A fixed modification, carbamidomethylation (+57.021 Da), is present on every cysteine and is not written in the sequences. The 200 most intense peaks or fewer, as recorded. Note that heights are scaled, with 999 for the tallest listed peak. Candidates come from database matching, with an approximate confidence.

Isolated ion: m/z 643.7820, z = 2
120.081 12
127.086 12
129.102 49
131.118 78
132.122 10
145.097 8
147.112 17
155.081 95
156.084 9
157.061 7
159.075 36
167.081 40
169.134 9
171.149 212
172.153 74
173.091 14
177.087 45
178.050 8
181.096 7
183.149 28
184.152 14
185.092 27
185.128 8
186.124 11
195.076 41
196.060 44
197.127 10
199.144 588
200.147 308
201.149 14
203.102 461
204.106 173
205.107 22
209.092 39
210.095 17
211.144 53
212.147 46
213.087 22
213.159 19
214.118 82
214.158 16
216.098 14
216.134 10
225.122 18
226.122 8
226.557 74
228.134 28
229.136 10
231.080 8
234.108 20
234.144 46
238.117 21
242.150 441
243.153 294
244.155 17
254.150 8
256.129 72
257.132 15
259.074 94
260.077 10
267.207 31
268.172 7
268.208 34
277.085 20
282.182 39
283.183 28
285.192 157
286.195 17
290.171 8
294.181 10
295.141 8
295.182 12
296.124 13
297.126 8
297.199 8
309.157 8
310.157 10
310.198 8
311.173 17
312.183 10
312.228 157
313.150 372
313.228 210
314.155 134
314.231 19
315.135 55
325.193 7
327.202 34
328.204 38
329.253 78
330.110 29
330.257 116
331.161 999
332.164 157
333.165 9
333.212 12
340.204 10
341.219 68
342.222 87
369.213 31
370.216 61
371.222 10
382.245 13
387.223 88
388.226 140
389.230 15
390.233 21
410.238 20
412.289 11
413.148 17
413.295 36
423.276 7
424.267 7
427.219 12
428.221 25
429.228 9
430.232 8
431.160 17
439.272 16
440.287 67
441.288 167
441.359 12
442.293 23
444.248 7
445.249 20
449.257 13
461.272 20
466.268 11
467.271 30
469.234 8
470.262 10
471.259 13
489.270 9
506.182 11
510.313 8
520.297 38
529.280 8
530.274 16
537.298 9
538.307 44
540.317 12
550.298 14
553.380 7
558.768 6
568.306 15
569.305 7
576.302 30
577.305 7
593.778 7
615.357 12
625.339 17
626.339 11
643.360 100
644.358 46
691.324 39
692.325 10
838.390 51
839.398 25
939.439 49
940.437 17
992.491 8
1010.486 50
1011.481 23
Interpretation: EM[Oxidation]ATFDDAGVSK
Estimated probability: 0.90
PTMs: oxidation on M2
Theoretical neutral mass: 1285.5496 Da
Share of listed intensity explained: 8%
Cleavages seen: 10 of 11
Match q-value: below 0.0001
Species: Fervidobacterium pennivorans
Precursor neutral mass: 1285.549 Da
Identified fragments: y1 = 147.112 | y2 = 234.144 | y3 = 333.212 | y4 = 390.233 | y5 = 461.272 | y6 = 576.302 | y7 = 691.324 | y8 = 838.390 | y9 = 939.439 | y10 = 1010.486 | b2 = 277.085 | y1-H2O = 129.102 | y2-H2O = 216.134 | y5-NH3 = 444.248 | b2-CH4SO = 213.087 | b2-H2O = 259.074 | b3-H2O = 330.110 | b4-H2O = 431.160 | imm F = 120.081 | b2-H2O 13C = 260.077 | y6 13C = 577.305 | y7 13C = 692.325 | y8 13C = 839.398 | y9 13C = 940.437 | y10 13C = 1011.481

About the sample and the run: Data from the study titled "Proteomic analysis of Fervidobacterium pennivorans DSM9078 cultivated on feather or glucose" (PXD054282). Sample species: Fervidobacterium pennivorans DSM 9078. Experimental condition: strain: DSM 9078; genome: CP003260. Proteins were proteolysed with trypsin. The data come from Orbitrap Exploris 480.